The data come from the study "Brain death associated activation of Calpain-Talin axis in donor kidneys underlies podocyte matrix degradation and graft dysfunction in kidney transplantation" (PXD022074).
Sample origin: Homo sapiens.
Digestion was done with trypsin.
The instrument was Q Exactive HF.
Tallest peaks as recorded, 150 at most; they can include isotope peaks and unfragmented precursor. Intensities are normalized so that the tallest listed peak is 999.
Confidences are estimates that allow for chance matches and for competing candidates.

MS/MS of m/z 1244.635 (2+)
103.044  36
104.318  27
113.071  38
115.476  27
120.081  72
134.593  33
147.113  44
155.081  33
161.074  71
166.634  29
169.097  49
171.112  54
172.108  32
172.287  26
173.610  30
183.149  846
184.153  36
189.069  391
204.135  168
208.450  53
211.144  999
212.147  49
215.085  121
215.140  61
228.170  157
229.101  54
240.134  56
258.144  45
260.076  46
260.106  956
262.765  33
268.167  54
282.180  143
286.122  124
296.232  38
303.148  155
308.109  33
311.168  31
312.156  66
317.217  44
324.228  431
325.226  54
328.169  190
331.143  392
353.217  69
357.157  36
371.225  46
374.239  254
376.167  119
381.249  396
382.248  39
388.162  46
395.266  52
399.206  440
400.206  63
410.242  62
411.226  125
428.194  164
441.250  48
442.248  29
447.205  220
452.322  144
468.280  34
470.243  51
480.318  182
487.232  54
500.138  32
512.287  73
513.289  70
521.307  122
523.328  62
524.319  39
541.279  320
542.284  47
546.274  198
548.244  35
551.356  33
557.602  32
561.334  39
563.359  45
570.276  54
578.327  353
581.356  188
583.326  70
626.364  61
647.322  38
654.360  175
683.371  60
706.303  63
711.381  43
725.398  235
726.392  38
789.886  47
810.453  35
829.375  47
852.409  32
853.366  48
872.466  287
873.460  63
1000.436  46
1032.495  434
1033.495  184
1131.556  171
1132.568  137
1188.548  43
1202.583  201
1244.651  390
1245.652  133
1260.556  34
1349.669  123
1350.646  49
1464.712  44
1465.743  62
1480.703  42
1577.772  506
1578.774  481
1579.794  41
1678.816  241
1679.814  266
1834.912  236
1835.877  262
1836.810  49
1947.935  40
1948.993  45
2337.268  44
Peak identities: Imm-F 120.08 | y1 147.11 | a2 161.07 | int(AP) 169.10 | int(IG) 171.11 | int(PI-CO) 183.15 | int(PI-CO) M+1 184.15 | b2 189.07 | y2 204.14 | int(PI) 211.14 | int(PI) M+1 212.15 | int(PM) 229.10 | int(AAP) 240.13 | int(GVT) 258.14 | b3 260.11 | int(API) 282.18 | a4 303.15 | y3 317.22 | int(PII) 324.23 | b4 331.14 | int(AAPI) 353.22 | y4 374.24 | int(PMF) 376.17 | int(PIIG) 381.25 | int(PIIG) M+1 382.25 | int(APII) 395.27 | b5 428.19 | int(PMFA) 447.21 | int(PIIGV) 480.32 | y5 521.31 | b6 541.28 | b6 M+1 542.28 | int(PMFAV) 546.27 | y6 578.33 | a7 626.36 | b7 654.36 | int(PMFAVC[Carbamidomethyl]) 706.30 | b8 711.38 | y7 725.40 | b9 810.45 | y8 872.47 | y9 1032.50 | y9 M+1 1033.50 | y10 1131.56 | y10 M+1 1132.57 | y11 1202.58 | y12 1349.67 | y13 1480.70 | y14 1577.77 | y14 M+1 1578.77 | y15 1678.82 | y15 M+1 1679.81 | y17 1834.91
Best match: GMAAPIIGVTPMFAVC[Carbamidomethyl]FFGFGLGK (0.99)
Molecular formula: C118H178N26O27S3
Calculated monoisotopic mass: 2487.2517 Da
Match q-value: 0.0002
Protein match: Mitochondrial carnitine/acylcarnitine carrier protein (SLC25A20, O43772)
Location: 74-97
Precursor neutral mass: 2487.255 Da